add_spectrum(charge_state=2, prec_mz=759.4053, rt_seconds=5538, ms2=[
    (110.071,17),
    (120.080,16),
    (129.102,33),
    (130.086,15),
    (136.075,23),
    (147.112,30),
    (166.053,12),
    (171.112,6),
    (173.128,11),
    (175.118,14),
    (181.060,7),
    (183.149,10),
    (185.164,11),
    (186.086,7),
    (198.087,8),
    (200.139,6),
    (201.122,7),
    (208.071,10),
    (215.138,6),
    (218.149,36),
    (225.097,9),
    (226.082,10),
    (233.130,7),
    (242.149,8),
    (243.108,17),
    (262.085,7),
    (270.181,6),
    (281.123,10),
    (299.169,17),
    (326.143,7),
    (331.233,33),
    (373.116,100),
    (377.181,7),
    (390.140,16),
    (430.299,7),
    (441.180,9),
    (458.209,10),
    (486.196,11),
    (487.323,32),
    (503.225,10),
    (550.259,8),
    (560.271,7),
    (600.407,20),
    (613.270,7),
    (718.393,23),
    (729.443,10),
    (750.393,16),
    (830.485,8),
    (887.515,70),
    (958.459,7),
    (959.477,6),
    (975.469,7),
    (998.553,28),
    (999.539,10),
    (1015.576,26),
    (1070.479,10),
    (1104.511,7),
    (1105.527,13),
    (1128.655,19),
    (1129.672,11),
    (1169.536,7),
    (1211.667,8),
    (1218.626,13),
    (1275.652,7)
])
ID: QNM(ox)LQGTEIGVLAK, probability 99%
Mods: oxidation on M3
Bond coverage: 12 of 13
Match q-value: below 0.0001
Protein: GTP:AMP phosphotransferase AK3, mitochondrial (Ak3, Q9WTP7)
Residues: 44-57
Protein's organism: Mus musculus
Order not fixed by the main ion series: Q1-N2
Peaks accounted for: 129.102 is y1-H2O, 130.086 is y1-NH3, 147.112 is y1, 171.112 is int. IG, 186.086 is int. QG, 200.139 is y2-H2O, 201.122 is y2-NH3, 218.149 is y2, 225.097 is b2-H2O, 226.082 is b2-NH3, 242.149 is int. LQ, 243.108 is b2, 262.085 is int. NM(ox), 270.181 is int. IGV, 299.169 is int. LQG, 326.143 is b3-CH4SO, 331.233 is y3, 373.116 is b3-NH3, 390.140 is b3, 430.299 is y4, 486.196 is b4-NH3, 487.323 is y5, 503.225 is b4, 600.407 is y6, 613.270 is b5-H2O, 729.443 is y7, 750.393 is parent-H2O²⁺, 830.485 is y8, 887.515 is y9, 998.553 is y10-NH3, 1015.576 is y10, 1070.479 is b10-H2O, 1128.655 is y11

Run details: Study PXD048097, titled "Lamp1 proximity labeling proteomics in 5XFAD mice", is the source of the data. Species: Mus musculus. Conditions of this sample: treatment: proximity labeling with Lamp1 bait. Digested with trypsin. Acquired on Q Exactive with HCD.